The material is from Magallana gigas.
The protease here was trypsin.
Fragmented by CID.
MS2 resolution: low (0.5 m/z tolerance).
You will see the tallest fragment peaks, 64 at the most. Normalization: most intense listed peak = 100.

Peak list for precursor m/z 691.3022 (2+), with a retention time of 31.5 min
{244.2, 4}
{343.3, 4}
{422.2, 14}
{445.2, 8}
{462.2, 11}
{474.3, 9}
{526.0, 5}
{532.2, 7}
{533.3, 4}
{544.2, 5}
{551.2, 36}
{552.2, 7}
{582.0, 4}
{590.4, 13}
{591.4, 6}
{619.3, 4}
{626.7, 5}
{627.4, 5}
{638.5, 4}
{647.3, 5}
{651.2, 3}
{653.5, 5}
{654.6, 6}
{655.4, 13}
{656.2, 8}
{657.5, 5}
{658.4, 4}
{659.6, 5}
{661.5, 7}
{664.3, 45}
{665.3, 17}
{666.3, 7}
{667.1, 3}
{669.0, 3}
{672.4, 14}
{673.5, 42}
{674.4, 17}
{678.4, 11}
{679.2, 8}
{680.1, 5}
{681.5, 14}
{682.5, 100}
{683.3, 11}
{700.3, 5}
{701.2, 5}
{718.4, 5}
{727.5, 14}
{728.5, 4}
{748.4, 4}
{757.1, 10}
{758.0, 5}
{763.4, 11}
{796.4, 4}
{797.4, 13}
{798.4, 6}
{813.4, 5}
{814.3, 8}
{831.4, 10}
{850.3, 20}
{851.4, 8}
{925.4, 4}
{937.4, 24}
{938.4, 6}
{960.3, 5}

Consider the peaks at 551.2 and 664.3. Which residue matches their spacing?
The peaks are 113.1 apart, matching leucine or isoleucine (L/I) with residue mass 113.1.

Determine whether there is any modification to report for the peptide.
Yes, as follows: carbamidomethylation on C10.

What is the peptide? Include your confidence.
SDNQSSVIEC[Carbamidomethyl]SR 99%

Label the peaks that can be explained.
m/z 422.2: y3
m/z 551.2: y4
m/z 664.3: y5
m/z 763.4: y6
m/z 850.3: y7
m/z 937.4: y8
m/z 590.4: y10++
m/z 445.2: b4
m/z 532.2: b5
m/z 619.3: b6
m/z 718.4: b7
m/z 831.4: b8
m/z 960.3: b9
m/z 244.2: y2-H2O
m/z 647.3: y5-NH3
m/z 700.3: b7-H2O
m/z 701.2: b7-NH3
m/z 813.4: b8-H2O
m/z 814.3: b8-NH3
m/z 682.5: prec-H2O++
m/z 552.2: y4 isotope
m/z 665.3: y5 isotope
m/z 851.4: y7 isotope
m/z 938.4: y8 isotope

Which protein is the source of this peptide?
Uncharacterized protein (CGI_10005313, K1PXK0), residues 150 to 161; the same sequence is also encoded elsewhere (other genes: 3).

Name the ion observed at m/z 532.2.
What appears at m/z 532.2 is b5, namely the first 5 residues (SDNQS), charge 1+.